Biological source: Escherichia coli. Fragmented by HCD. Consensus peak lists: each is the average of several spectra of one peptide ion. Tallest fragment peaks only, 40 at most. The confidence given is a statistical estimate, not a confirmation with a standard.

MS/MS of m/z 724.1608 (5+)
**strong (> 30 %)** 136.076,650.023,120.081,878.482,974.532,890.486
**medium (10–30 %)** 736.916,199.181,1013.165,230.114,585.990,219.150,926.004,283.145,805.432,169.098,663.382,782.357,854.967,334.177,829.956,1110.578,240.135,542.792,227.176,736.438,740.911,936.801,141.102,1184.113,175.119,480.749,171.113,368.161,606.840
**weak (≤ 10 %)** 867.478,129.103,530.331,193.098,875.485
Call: LGYFVTESSEHFAEYTPWFIKPGREDLIER - 0.90
PTMs: none
Formula: C169H242N40O49
From protein: Alpha-galactosidase (melA, P06720)
Position in protein: 258-287
Residues the ladder does not order: L1-G2, F4-V5, T6-H11, A13-T16, P22-D26, L27-E29
Fragment ions: [(175.119, "y1 +R"), (530.331, "y4 +LIE"), (542.792, "y9++"), (606.840, "y10++ +K"), (663.382, "y11++ +I"), (736.916, "y12++ +F"), (829.956, "y13++ +W"), (878.482, "y14++ +P"), (585.990, "y14+++"), (1110.578, "y18++"), (1184.113, "y19++ +F"), (1013.165, "y25+++"), (171.113, "b2 +LG"), (334.177, "b3 +Y"), (199.181, "internal LI-CO"), (227.176, "internal LI"), (368.161, "internal GYF"), (120.081, "immonium F"), (136.076, "immonium Y")]